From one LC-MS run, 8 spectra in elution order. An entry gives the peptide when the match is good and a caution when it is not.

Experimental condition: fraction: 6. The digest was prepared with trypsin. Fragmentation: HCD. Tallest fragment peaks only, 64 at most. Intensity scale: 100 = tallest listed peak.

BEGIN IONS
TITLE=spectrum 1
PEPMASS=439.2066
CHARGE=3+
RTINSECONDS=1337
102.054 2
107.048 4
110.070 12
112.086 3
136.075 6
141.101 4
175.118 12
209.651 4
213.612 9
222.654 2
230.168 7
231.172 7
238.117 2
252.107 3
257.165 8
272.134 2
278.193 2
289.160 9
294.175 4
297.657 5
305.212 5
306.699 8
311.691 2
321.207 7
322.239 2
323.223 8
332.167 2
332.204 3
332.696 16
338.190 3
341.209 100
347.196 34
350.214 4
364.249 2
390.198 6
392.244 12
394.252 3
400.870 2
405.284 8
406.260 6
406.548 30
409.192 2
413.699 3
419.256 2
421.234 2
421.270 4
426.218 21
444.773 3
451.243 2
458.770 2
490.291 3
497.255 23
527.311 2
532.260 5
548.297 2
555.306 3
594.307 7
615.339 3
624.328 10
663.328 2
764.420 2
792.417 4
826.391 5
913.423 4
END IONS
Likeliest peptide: [TMTpro]-SYS[Phospho]PAHNR (confident, 99%)
Modified residues: a TMTpro tag on the N-terminus and phosphorylation on S3 | Precursor error: -4.8 ppm | Measured neutral mass: 1314.598 Da
Explained peaks: y(1) at 175.118; y(2) at 289.160; y(3) at 426.218; y(3)++ at 213.612; y(4) at 497.255; y(5) at 594.307; y(5)++ at 297.657; b(1) at 392.244; b(2) at 555.306; y(2)-NH3 at 272.134; y(3)-NH3 at 409.192; y(6)-H3PO4 at 663.328; y(6)-H3PO4++ at 332.167; y(7)-H3PO4 at 826.391; y(7)-H3PO4++ at 413.699; b(3)-H3PO4 at 624.328; b(5)-H3PO4 at 792.417; a(1) at 364.249; a(2) at 527.311; p-H3PO4+++ at 406.548; immonium H at 110.070; immonium R-NH3 at 112.086; immonium Y at 136.075; tag ion at 305.212

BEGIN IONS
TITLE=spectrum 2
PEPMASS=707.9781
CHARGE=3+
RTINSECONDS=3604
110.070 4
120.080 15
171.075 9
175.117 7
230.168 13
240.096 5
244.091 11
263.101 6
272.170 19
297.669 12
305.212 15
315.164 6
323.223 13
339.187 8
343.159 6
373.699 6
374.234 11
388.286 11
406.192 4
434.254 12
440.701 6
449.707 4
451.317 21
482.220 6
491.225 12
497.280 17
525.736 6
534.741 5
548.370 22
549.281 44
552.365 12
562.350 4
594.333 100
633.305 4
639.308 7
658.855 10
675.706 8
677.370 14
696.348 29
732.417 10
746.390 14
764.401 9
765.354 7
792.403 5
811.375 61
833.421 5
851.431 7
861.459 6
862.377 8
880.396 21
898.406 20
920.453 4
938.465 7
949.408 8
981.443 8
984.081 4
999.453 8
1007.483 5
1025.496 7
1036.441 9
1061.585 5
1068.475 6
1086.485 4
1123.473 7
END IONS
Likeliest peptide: [TMTpro]-EDFDSTSSSST[Phospho]PPQPR (confident, 98%)
Modified residues: a TMTpro tag on the N-terminus and phosphorylation on T11 | Precursor error: -4.7 ppm | Measured neutral mass: 2120.912 Da
Explained peaks: y(1) at 175.117; y(2) at 272.170; y(4) at 497.280; y(5) at 594.333; y(5)++ at 297.669; y(7) at 862.377; y(8) at 949.408; y(9) at 1036.441; y(10) at 1123.473; b(1) at 434.254; b(2) at 549.281; b(3) at 696.348; b(4) at 811.375; b(5) at 898.406; b(6) at 999.453; b(7) at 1086.485; y(6)-H3PO4 at 677.370; y(6)-H3PO4++ at 339.187; y(7)-H3PO4 at 764.401; y(8)-H3PO4 at 851.431; y(9)-H3PO4 at 938.465; y(10)-H3PO4 at 1025.496; b(5)-H2O at 880.396; b(6)-H2O at 981.443; b(7)-H2O at 1068.475; int DF at 263.101; immonium F at 120.080; tag ion at 305.212

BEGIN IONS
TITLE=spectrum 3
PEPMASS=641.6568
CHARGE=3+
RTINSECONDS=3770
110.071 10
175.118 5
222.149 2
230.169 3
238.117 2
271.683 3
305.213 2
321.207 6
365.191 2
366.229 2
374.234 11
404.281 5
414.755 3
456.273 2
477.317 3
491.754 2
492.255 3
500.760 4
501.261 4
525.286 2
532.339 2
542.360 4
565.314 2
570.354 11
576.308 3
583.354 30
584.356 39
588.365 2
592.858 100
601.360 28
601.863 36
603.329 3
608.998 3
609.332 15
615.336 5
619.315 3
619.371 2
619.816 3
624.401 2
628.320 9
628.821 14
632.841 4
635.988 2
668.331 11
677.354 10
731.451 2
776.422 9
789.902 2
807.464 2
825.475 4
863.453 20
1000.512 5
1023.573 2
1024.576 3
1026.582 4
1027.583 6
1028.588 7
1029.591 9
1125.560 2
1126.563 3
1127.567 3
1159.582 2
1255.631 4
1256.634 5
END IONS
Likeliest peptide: [TMTpro]-S[Phospho]PVPSAHSVTSINSR (confident, 98%)
Modified residues: a TMTpro tag on the N-terminus and phosphorylation on S1 | Precursor error: -5.1 ppm | Measured neutral mass: 1921.949 Da
Explained peaks: y(1) at 175.118; y(5) at 576.308; y(6) at 677.354; y(7) at 776.422; y(8) at 863.453; y(9) at 1000.512; y(9)++ at 500.760; y(12) at 1255.631; y(12)++ at 628.320; b(3) at 668.331; y(9)-H2O++ at 491.754; y(12)-H2O++ at 619.315; b(3)-H3PO4 at 570.354; b(6)-H3PO4 at 825.475; b(8)-H3PO4++ at 525.286; p-H3PO4+++ at 608.998; p-NH3+++ at 635.988; immonium H at 110.071; tag ion at 305.213; y(9)-H2O++ isotope at 492.255; y(9)++ isotope at 501.261; y(12)-H2O++ isotope at 619.816; y(12) isotope at 1256.634

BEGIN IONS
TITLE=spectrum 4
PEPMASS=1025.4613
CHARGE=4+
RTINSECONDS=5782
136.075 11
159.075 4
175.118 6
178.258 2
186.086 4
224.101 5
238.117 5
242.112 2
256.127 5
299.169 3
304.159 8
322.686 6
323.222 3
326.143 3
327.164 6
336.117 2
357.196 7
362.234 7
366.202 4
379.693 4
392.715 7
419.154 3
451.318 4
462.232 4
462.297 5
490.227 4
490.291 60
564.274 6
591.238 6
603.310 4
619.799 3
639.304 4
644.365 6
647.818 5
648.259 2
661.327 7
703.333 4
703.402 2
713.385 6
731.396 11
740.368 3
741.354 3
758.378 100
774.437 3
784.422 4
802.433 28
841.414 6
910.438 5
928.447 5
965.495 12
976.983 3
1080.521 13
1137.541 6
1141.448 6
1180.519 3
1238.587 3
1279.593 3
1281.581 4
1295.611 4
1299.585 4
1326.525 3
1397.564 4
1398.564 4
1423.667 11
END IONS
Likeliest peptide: [TMTpro]-GQPGSAYDGTGQPSAAYLSM[Oxidation]SQGAVANANST[Phospho]PPPYER isolated at M+1 (leaning, 70%); [TMTpro]-GQPGSAYDGTGQPSAAYLSM[Oxidation]SQGAVANANS[Phospho]TPPPYER isolated at M+1 (doubtful, 10%)
Measured neutral mass: 4097.816 Da (M+1 peak)
Explained peaks (top candidate): y(1) at 175.118; y(2) at 304.159; y(4) at 564.274; y(5) at 661.327; y(6) at 758.378; y(6)++ at 379.693; b(1) at 362.234; b(2) at 490.291; b(4) at 644.365; b(5) at 731.396; b(6) at 802.433; b(7) at 965.495; b(8) at 1080.521; b(9) at 1137.541; b(10) at 1238.587; b(11) at 1295.611; b(12) at 1423.667; y(6)-H2O at 740.368; y(6)-NH3 at 741.354; y(7)-H3PO4 at 841.414; y(8)-H3PO4 at 928.447; b(5)-H2O at 713.385; b(6)-H2O at 784.422; a(2) at 462.297; a(5) at 703.402; a(6) at 774.437; int SA at 159.075; int GQ at 186.086; int PGS-H2O at 224.101; int PSA-H2O at 238.117; int PGS at 242.112; int PSA at 256.127; int GAVA at 299.169; int PSAA at 327.164; int YDG at 336.117; int PSAAY at 490.227; int PGSAYD at 591.238; int PSAAYL at 603.310; immonium Y at 136.075

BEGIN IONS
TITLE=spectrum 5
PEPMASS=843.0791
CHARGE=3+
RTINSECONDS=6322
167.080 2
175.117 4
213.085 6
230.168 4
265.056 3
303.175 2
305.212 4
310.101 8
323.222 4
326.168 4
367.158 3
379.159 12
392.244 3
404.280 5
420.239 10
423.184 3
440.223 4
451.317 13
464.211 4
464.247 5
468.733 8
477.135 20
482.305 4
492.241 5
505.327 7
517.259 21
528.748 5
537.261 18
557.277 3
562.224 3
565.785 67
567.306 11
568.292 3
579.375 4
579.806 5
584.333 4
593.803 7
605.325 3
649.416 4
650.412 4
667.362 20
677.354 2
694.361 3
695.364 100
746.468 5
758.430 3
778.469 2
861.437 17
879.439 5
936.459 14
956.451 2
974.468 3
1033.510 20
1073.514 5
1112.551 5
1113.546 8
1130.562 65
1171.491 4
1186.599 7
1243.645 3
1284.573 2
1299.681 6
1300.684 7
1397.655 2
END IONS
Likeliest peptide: [TMTpro]-DFQPS[Phospho]PDLIPPGPDVQHQR (confident, 98%)
Modified residues: a TMTpro tag on the N-terminus and phosphorylation on S5 | Precursor error: -2.9 ppm | Measured neutral mass: 2526.215 Da
Explained peaks: y(1) at 175.117; y(2) at 303.175; y(4) at 568.292; y(5) at 667.362; y(7) at 879.439; y(7)++ at 440.223; y(8) at 936.459; y(8)++ at 468.733; y(9) at 1033.510; y(9)++ at 517.259; y(10) at 1130.562; y(10)++ at 565.785; y(11) at 1243.645; b(1) at 420.239; b(2) at 567.306; b(3) at 695.364; b(7) at 1171.491; b(8) at 1284.573; b(9) at 1397.655; y(10)-H2O at 1112.551; y(10)-NH3 at 1113.546; y(10)-NH3++ at 557.277; b(3)-H2O at 677.354; b(5)-H3PO4 at 861.437; b(7)-H3PO4 at 1073.514; b(8)-H3PO4 at 1186.599; b(9)-H3PO4 at 1299.681; a(1) at 392.244; int PD at 213.085; int PS[Phospho] at 265.056; int PDL at 326.168; int PGPD at 367.158; int PPGPD at 464.211; int PS[Phospho]PD at 477.135; tag ion at 305.212; b(9)-H3PO4 isotope at 1300.684

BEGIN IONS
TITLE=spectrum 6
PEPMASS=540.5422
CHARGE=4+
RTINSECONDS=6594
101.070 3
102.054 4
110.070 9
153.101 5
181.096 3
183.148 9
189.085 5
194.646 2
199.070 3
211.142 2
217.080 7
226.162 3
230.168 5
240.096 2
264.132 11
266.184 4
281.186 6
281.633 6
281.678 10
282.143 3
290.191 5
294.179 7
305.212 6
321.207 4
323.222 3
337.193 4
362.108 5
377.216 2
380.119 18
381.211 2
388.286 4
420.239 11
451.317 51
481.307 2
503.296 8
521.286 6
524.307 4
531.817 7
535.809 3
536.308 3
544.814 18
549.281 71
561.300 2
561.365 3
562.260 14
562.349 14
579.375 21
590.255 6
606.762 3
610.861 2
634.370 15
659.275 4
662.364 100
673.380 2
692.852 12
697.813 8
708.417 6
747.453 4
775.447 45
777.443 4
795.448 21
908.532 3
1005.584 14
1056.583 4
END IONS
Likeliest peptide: [TMTpro]-DEILPTT[Phospho]PISEQK[TMTpro] (fairly confident, 95%)
Modified residues: a TMTpro tag on the N-terminus, phosphorylation on T7 and a TMTpro tag on K13 | Precursor error: -1.0 ppm | Measured neutral mass: 2158.140 Da
Explained peaks: y(1) at 451.317; y(1)++ at 226.162; y(2) at 579.375; y(2)++ at 290.191; y(3) at 708.417; y(4) at 795.448; y(5) at 908.532; y(6) at 1005.584; y(6)++ at 503.296; y(9)++ at 692.852; b(1) at 420.239; b(2) at 549.281; b(3) at 662.364; b(4) at 775.447; y(2)-H2O at 561.365; y(2)-NH3 at 562.349; y(2)-NH3++ at 281.678; y(4)-H2O at 777.443; y(7)-H3PO4++ at 544.814; b(7)-H3PO4 at 1056.583; a(2) at 521.286; a(3) at 634.370; a(4) at 747.453; int LP-CO at 183.148; int SE-CO at 189.085; int SE-H2O at 199.070; int LP at 211.142; int SE at 217.080; int PTT[Phospho]-H2O at 362.108; int PTT[Phospho] at 380.119; int PTT[Phospho]PI at 590.255; immonium Q at 101.070; immonium E at 102.054; tag ion at 305.212

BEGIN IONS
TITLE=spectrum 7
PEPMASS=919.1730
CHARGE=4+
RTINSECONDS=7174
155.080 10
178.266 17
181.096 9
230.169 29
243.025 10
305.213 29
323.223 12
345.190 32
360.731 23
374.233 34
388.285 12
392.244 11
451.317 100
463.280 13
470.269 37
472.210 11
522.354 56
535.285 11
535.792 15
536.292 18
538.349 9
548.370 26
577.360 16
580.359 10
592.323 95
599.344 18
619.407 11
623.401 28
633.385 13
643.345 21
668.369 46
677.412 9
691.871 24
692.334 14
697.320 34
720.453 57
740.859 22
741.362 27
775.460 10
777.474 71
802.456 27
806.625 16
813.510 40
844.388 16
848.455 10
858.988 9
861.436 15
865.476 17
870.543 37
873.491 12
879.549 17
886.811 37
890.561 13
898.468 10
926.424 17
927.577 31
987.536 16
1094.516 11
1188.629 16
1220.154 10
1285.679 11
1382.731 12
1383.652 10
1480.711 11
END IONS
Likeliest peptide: [TMTpro]-S[Phospho]PGAFDM[Oxidation]SGVGGSLAESVGSPPPAATPT[Phospho]PTPPTR (leaning, 65%); [TMTpro]-S[Phospho]PGAFDM[Oxidation]SGVGGSLAESVGSPPPAAT[Phospho]PTPTPPTR (doubtful, 25%)
Measured neutral mass: 3672.663 Da
Explained peaks (top candidate): y(4) at 470.269; y(6) at 668.369; y(13) at 1383.652; y(13)++ at 692.334; y(14) at 1480.711; y(14)++ at 740.859; b(1) at 472.210; b(4) at 697.320; b(5) at 844.388; y(8)-H3PO4 at 848.455; y(12)-H3PO4 at 1188.629; y(13)-H3PO4 at 1285.679; y(13)-H3PO4++ at 643.345; y(14)-H3PO4 at 1382.731; y(14)-H3PO4++ at 691.871; b(4)-H3PO4 at 599.344; b(6)-H3PO4 at 861.436; int PPPAAT at 535.285; tag ion at 305.213; y(14)++ isotope at 741.362

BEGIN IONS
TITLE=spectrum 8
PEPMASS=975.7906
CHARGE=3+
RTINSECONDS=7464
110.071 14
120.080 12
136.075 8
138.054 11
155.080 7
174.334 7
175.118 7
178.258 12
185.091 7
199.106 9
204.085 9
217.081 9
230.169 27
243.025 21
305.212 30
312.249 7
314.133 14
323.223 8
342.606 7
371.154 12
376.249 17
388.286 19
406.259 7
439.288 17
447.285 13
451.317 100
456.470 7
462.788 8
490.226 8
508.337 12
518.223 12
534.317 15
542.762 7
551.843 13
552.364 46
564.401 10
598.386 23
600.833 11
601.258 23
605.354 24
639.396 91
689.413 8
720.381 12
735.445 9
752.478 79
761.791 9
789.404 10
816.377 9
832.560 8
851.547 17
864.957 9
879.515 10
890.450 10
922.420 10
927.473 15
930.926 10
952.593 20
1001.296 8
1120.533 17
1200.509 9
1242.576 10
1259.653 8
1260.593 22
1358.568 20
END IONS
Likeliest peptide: [TMTpro]-AASADS[Phospho]TTEGT[Phospho]PTDGFTVLSTK[TMTpro] (leaning, 65%); [TMTpro]-AASADST[Phospho]TEGT[Phospho]PTDGFTVLSTK[TMTpro] (doubtful, 15%); [TMTpro]-AASADS[Phospho]TT[Phospho]EGTPTDGFTVLSTK[TMTpro] (doubtful, 5%); [TMTpro]-AASADSTT[Phospho]EGT[Phospho]PTDGFTVLSTK[TMTpro] (doubtful, 5%)
Measured neutral mass: 2924.350 Da
Explained peaks (top candidate): y(1) at 451.317; y(2) at 552.364; y(3) at 639.396; y(4) at 752.478; y(5) at 851.547; y(6) at 952.593; b(1) at 376.249; b(2) at 447.285; b(3) at 534.317; b(4) at 605.354; b(5) at 720.381; y(4)-NH3 at 735.445; b(6)-H3PO4 at 789.404; b(7)-H3PO4 at 890.450; b(9)-H3PO4 at 1120.533; b(9)-H2O at 1200.509; b(11)-H3PO4 at 1358.568; int PT at 199.106; int TD at 217.081; int PTD at 314.133; int PTDG at 371.154; int PTDGF at 518.223; immonium F at 120.080; tag ion at 305.212